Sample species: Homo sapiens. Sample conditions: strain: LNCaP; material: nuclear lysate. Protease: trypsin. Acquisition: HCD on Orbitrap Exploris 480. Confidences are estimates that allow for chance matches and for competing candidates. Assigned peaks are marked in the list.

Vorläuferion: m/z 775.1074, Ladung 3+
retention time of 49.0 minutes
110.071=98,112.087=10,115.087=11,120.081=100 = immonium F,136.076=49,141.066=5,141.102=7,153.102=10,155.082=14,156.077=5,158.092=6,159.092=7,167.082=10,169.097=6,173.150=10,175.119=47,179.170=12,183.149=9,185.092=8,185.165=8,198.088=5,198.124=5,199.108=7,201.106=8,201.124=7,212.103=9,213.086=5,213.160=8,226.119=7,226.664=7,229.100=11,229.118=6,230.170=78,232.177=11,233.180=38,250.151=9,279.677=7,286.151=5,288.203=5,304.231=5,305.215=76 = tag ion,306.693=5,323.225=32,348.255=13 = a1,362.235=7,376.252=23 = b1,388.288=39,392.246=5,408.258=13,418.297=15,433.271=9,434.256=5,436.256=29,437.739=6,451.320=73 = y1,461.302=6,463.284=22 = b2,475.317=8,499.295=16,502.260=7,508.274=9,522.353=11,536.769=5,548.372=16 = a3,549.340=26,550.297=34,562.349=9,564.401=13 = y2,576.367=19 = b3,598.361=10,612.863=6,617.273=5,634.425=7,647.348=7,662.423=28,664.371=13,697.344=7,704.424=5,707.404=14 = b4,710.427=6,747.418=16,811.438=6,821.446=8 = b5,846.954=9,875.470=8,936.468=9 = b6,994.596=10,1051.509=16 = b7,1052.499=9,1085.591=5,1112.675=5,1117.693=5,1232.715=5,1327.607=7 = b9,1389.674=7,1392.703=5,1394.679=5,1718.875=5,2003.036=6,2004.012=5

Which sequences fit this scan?
[+304.2071]-ASLMNDDFEK[+304.2071]IK[+304.2071]
ID confidence: almost certain
Other contenders: none found

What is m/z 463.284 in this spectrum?
The identity of the m/z 463.284 peak is b2: the first 2 residues (AS), charge 1+.

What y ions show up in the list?
y1 and y2.

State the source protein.
Protein kinase C and casein kinase substrate in neurons protein 2 (PACSIN2, Q9UNF0), residues 102 to 113.